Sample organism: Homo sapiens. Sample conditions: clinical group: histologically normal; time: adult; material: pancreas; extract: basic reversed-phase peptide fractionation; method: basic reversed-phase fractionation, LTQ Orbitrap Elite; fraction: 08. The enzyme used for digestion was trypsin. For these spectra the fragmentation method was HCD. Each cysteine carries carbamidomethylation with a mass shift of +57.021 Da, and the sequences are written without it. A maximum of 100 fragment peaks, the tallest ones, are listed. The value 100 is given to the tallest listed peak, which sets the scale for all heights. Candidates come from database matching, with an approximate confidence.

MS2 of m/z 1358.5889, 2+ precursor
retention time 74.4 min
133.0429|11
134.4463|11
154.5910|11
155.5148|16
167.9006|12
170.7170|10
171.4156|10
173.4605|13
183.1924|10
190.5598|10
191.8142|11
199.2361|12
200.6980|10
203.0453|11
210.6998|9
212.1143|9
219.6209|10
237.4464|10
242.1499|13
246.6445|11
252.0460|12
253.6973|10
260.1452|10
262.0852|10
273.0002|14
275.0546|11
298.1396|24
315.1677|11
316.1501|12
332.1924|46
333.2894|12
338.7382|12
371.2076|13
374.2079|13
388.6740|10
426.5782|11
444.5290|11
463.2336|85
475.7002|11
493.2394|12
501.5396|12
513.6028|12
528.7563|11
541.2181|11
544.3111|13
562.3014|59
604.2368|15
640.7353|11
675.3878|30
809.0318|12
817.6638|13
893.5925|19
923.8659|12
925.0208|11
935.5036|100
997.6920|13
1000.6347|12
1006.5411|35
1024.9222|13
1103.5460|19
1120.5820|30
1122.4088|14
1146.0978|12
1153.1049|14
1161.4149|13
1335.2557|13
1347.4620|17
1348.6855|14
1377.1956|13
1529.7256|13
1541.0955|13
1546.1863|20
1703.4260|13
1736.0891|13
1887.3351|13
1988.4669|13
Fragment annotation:
y3 +GQK: 332.1924
y4 +M: 463.2336
y5 +V: 562.3014
y6 +L: 675.3878
y8 +PY: 935.5036
y9 +A: 1006.5411
y10 +N: 1120.5820
y12 +DI: 1348.6855
b3 +DSL: 316.1501
b5 +QC: 604.2368
y3-NH3: 315.1677
y10-NH3: 1103.5460
b3-H2O: 298.1396
int(PYL): 374.2079
imm. C(cam): 133.0429
Interpretation: DSLQCTCEEMNDINAPYLVMGQK
ID confidence: strong, 90%
Runners-up: nothing close
Mods: only the fixed ones; Formula: C111H178N30O41S4; Explained intensity: 41%; Bonds covered: 10 of 22; Observed mass: 2715.163 Da